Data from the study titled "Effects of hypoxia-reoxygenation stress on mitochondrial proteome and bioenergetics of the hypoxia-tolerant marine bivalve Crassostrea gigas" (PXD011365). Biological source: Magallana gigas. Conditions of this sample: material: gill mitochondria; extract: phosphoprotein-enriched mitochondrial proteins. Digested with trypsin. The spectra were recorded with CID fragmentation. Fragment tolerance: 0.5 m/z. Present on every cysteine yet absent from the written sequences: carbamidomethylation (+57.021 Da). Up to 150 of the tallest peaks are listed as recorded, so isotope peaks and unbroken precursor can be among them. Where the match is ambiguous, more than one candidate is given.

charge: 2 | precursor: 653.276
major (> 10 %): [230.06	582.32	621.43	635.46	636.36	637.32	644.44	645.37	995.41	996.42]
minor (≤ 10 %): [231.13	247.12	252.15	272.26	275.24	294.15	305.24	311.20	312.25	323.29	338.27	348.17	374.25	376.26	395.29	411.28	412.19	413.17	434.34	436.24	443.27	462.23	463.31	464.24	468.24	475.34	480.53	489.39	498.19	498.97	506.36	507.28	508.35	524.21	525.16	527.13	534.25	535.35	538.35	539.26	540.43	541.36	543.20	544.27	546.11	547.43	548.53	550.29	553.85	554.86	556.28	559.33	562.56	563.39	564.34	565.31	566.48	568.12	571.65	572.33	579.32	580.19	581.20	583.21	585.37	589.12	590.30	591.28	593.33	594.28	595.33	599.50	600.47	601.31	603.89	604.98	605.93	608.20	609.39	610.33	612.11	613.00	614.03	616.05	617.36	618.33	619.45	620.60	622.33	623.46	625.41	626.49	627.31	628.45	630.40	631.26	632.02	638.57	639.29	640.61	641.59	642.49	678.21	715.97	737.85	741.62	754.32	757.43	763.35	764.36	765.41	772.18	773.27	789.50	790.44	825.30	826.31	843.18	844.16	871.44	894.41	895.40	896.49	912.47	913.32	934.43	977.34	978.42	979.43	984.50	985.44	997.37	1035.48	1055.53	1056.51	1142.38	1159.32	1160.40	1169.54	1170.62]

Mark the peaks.
311.20 [b2], 376.26 [y3], 412.19 [b3], 413.17 [b3 13C], 463.31 [y4], 464.24 [y4 13C], 525.16 [b4-H2O], 534.25 [y5], 535.35 [y5 13C], 644.44 [prec-H2O^2], 763.35 [y7], 764.36 [y7 13C], 772.18 [b6], 773.27 [b6 13C], 894.41 [y8], 895.40 [y8 13C], 995.41 [y9], 996.42 [y9 13C]

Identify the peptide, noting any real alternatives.
YM[+15.9949]TMNDASTQK
Conf.: high, 99%

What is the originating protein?
Fibropellin-1 (A0A8W8JHD7), residues 3194 to 3204 (not unique: other genes encoding it, 1).

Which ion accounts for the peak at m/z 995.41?
It is y9 at m/z 995.41: the last 9 residues (TMNDASTQK), charge 1+.